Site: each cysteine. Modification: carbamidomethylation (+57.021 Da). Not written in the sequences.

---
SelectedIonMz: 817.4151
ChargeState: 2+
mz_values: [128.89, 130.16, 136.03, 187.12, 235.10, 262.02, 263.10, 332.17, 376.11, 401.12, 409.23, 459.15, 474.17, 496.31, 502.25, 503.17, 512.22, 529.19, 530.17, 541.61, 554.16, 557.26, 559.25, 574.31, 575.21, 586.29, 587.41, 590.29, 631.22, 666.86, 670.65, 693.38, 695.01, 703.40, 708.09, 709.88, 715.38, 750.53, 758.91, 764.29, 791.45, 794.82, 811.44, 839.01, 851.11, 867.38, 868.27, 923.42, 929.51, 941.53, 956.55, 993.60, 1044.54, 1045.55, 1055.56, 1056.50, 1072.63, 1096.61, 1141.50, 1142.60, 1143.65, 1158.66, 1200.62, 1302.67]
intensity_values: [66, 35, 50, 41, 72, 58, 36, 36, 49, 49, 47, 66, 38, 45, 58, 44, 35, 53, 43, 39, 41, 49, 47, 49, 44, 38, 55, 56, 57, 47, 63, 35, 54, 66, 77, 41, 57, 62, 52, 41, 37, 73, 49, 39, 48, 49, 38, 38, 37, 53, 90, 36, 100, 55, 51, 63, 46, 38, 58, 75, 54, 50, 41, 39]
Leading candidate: ANM(+15.99)TGVDLIEANLTR [probable, 90%]
PTMs: oxidation on M3
Formula: C67H116N20O25S
Bond coverage: 6 of 14
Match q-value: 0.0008
From protein: Pentapeptide repeat (Tery_3775, Q10Y52)
Protein positions: 160-174
Measured neutral mass: 1632.816 Da
Order taken from the database: A1-T4, A11-R15
Peak assignments:
| m/z | ion |
|---|---|
| 474.17 | b5-NH3 |
| 574.31 | y5 |
| 590.29 | b6 |
| 703.40 | y6 |
| 929.51 | y8 |
| 1044.54 | y9 |
| 1045.55 | y9 13C |
| 1143.65 | y10 |
| 1200.62 | y11 |

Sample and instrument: Derived from Trichodesmium erythraeum IMS101. Sample conditions: strain: IMS101. The enzyme used for digestion was trypsin. Data were collected on Orbitrap Fusion. MS2 resolution: low (0.5 m/z tolerance).